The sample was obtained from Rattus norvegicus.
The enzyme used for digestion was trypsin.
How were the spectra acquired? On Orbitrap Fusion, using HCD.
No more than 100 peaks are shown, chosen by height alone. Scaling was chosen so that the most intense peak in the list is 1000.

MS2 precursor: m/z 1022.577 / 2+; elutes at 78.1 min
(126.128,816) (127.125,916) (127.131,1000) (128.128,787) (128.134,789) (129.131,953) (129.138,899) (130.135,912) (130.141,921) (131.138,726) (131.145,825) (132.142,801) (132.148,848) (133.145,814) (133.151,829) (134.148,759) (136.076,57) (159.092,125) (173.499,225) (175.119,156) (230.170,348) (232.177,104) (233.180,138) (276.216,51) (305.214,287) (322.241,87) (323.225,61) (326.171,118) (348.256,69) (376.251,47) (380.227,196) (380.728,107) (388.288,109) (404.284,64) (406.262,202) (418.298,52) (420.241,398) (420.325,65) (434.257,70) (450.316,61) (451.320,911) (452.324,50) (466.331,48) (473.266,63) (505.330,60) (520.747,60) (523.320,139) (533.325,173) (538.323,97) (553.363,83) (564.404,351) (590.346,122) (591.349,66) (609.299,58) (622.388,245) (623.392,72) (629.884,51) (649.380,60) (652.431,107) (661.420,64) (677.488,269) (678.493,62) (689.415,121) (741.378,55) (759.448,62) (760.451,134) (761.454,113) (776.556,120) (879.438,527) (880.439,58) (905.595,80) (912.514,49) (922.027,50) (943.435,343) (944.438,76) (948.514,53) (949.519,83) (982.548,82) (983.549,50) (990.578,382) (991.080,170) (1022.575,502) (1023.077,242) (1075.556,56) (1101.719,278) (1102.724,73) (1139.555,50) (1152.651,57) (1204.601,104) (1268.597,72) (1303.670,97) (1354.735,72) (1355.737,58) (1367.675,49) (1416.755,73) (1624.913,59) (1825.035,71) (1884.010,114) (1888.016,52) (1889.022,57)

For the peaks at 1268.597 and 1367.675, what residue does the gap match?
Gap 99.078: valine (V), residue mass 99.068.

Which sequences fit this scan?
{"(tmtpro)-TM(ox)STSDPVEVLIK(tmtpro)": "99%"}

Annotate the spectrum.
* 127.131 = reporter
* 129.131 = reporter
* 130.141 = reporter
* 127.125 = reporter
* 130.135 = reporter
* 451.320 = y1
* 129.138 = reporter
* 132.148 = reporter
* 133.151 = reporter
* 131.145 = reporter
* 126.128 = reporter
* 133.145 = reporter
* 132.142 = reporter
* 128.134 = reporter
* 128.128 = reporter
* 134.148 = reporter
* 131.138 = reporter
* 879.438 = b6-CH4SO
* 1022.575 = precursor++
* 990.578 = precursor-CH4SO++
* 564.404 = y2
* 943.435 = b6
* 305.214 = intact tag
* 1101.719 = y7
* 677.488 = y3
* 1023.077 = precursor++ 13C
* 406.262 = b1
* 991.080 = precursor-CH4SO++ 13C
* 776.556 = y4
* 326.171 = int. PVE
* 1204.601 = b9-CH4SO
* 1303.670 = b10-CH4SO
* 538.323 = int. PVEVL
* 905.595 = y5
* 944.438 = b6 13C
* 1416.755 = b11-CH4SO
* 1102.724 = y7 13C
* 1268.597 = b9
* 678.493 = y3 13C
* 880.439 = b6-CH4SO 13C
* 1075.556 = b8-CH4SO
* 741.378 = b4
* 452.324 = y1 13C
* 1139.555 = b8
* 1367.675 = b10

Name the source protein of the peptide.
Protein LYRIC (Mtdh, Q9Z1W6), residues 491 to 503.

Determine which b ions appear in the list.
b1, b4, b6, b8, b9 and b10.

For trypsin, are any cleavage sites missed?
No.